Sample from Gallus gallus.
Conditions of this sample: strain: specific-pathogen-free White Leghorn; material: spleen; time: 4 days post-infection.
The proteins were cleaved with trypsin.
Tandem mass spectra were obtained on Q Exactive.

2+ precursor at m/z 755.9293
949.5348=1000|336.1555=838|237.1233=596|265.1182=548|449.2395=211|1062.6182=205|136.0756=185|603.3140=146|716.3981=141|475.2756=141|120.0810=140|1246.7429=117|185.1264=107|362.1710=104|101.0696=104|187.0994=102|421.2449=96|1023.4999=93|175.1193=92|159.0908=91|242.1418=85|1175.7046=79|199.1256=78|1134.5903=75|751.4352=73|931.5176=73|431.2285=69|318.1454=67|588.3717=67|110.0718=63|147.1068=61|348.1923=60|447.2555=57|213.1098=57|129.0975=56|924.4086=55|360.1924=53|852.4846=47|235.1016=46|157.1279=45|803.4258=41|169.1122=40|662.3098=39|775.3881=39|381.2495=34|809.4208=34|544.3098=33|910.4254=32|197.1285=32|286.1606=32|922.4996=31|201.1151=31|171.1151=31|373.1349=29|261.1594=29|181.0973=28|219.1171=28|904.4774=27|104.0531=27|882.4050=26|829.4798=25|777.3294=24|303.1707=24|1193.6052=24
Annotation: 949.5348: y8 | 336.1555: b3 | 237.1233: a2 | 265.1182: b2 | 449.2395: b4 | 1062.6182: y9 | 136.0756: Imm-Y | 603.3140: internal PTYLQ | 716.3981: internal PTYLQL | 475.2756: y8++ | 1246.7429: y11 | 185.1264: internal AL | 362.1710: internal PTY | 101.0696: Imm-Q | 421.2449: a4 | 1175.7046: y10 | 751.4352: y6 | 931.5176: y8-H2O | 431.2285: b4-H2O | 318.1454: b3-H2O | 588.3717: y5 | 348.1923: internal YAL | 852.4846: y7 | 544.3098: b5-H2O
Peptide: TYALLPTYLQLSK
Conf.: confident
PTMs: none
Formula: C72H115N15O20
Monoisotopic mass: 1509.8443 Da
Matched intensity: 72%
Order taken from the database: T1-Y2, L9-K13